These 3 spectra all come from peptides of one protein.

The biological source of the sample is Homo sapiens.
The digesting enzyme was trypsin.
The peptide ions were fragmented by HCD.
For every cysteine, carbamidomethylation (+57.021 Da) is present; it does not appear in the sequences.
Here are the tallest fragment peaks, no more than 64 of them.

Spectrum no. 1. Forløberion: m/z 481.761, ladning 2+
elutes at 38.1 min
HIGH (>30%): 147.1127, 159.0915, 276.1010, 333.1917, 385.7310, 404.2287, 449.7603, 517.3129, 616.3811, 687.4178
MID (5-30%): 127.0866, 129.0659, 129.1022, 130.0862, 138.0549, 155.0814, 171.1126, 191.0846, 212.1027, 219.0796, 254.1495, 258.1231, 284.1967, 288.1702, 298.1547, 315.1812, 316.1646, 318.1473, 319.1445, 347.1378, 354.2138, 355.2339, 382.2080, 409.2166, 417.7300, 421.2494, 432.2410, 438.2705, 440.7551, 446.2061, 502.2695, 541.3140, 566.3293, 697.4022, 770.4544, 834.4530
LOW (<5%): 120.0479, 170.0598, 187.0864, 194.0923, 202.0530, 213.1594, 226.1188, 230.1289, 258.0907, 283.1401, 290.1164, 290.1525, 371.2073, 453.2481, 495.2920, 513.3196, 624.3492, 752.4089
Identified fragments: b2+ (129.0659), y1-H2O+ (129.1022), y1-NH3+ (130.0862), y1+ (147.1127), Imm-W (159.0915), AV internal (171.1126), AM[+15.9949]-CO internal (191.0846), b3-CH4SO+ (212.1027), VL internal (213.1594), AM[+15.9949] internal (219.0796), AW-CO internal (230.1289), b3-H2O+ (258.0907), AW internal (258.1231), b3+ (276.1010), b4-CH4SO+ (283.1401), AVL internal (284.1967), AM[+15.9949]A internal (290.1164), y2-H2O+ (315.1812), y2-NH3+ (316.1646), M[+15.9949]AV internal (318.1473), a4+ (319.1445), y2+ (333.1917), b4+ (347.1378), AVLA internal (355.2339), LAW internal (371.2073), b5-CH4SO+ (382.2080), y7-CH4SO++ (385.7310), y3+ (404.2287), y7-NH3++ (409.2166), y7++ (417.7300), y8-CH4SO++ (421.2494), b5+ (446.2061), p-CH4SO++ (449.7603), y8++ (453.2481), b6-CH4SO+ (495.2920), y4+ (517.3129), b7-CH4SO+ (566.3293), y5+ (616.3811), y6+ (687.4178), b8-CH4SO+ (752.4089), y7-CH4SO+ (770.4544), y7+ (834.4530)
First choice: GAM[+15.9949]AVLAWK (almost certain, 99%)

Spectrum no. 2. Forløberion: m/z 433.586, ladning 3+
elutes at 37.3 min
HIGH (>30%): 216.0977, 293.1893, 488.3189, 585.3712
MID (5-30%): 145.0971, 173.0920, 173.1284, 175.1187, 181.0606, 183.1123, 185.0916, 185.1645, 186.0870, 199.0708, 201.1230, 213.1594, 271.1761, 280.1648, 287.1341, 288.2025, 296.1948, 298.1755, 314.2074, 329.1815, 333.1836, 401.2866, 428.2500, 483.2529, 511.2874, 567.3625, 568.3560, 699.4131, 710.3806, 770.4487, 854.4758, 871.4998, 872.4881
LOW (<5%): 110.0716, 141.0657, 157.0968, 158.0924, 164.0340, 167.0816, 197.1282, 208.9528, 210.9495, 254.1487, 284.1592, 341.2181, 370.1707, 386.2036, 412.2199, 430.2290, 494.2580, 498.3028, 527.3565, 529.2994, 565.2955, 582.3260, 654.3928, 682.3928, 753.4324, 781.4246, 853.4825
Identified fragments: TA-CO internal (145.0971), PS-CO internal (157.0968), y1-NH3+ (158.0924), PS-H2O internal (167.0816), TA internal (173.0920), VT-CO internal (173.1284), y1+ (175.1187), VT-H2O internal (183.1123), PS internal (185.0916), LV-CO internal (185.1645), AN internal (186.0870), b2-NH3+ (199.0708), VT internal (201.1230), LV internal (213.1594), b2+ (216.0977), y2-NH3+ (271.1761), PSI-H2O internal (280.1648), TAN internal (287.1341), y2+ (288.2025), y5++ (293.1893), LVT-H2O internal (296.1948), PSI internal (298.1755), LVT internal (314.2074), b3+ (329.1815), QLV internal (341.2181), ANPS internal (370.1707), VTAN internal (386.2036), y3+ (401.2866), NPSI internal (412.2199), b4+ (428.2500), y4+ (488.3189), b5-H2O+ (511.2874), b5+ (529.2994), y5-H2O+ (567.3625), b6-H2O+ (582.3260), y5+ (585.3712), y6-NH3+ (682.3928), y6+ (699.4131), y7+ (770.4487), y8-H2O+ (853.4825), y8-NH3+ (854.4758), y8+ (871.4998)
First choice: SQLVTANPSIIR (almost certain, 99%)

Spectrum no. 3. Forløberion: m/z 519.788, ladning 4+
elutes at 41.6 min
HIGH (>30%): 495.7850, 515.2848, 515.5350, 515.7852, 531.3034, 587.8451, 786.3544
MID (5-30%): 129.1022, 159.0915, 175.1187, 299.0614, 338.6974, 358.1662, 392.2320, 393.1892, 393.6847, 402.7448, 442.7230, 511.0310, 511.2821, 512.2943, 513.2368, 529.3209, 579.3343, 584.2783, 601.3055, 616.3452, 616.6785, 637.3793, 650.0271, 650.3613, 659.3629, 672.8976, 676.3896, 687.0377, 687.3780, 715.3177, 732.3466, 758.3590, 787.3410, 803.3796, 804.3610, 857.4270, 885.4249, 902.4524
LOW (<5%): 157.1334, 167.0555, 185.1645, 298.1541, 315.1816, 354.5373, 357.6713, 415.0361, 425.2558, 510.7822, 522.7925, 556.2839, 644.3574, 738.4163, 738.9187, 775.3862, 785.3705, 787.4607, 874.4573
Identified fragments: Imm-W (159.0915), y1+ (175.1187), WK internal (315.1816), y5++ (338.6974), y8+++ (354.5373), b7-H2O++ (357.6713), b7-NH3++ (358.1662), y9+++ (392.2320), b8-H2O++ (393.1892), b8-NH3++ (393.6847), y6++ (402.7448), y10+++ (425.2558), b9-H2O++ (442.7230), y7++ (495.7850), y4-NH3+ (512.2943), b5-NH3+ (513.2368), p-H2O++++ (515.2848), p-NH3++++ (515.5350), p-NH3++++ iso1 (515.7852), y8-NH3++ (522.7925), y4+ (529.3209), y8++ (531.3034), y9-NH3++ (579.3343), b6-NH3+ (584.2783), y9++ (587.8451), b6+ (601.3055), y16+++ (616.3452), y16+++ iso1 (616.6785), y10++ (637.3793), y17+++ (650.0271), y17+++ iso1 (650.3613), y5-NH3+ (659.3629), y11++ (672.8976), y5+ (676.3896), b7-NH3+ (715.3177), b7+ (732.3466), y12++ (738.4163), y12++ iso1 (738.9187), a8+ (775.3862), b8-H2O+ (785.3705), b8-NH3+ (786.3544), y6-NH3+ (787.4607), b8+ (803.3796), a9+ (874.4573), b9-NH3+ (885.4249), b9+ (902.4524)
First choice: QTSRGAMAVLAWKFPRTR (almost certain, 99%)

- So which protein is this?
  Alpha-N-acetylneuraminide alpha-2,8-sialyltransferase (ST8SIA1, Q92185).

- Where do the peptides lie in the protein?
  QTSRGAMAVLAWKFPRTR (10-27), GAMAVLAWK (14-22), SQLVTANPSIIR (182-193).

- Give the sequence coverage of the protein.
  30 of the 356 residues, or 8%.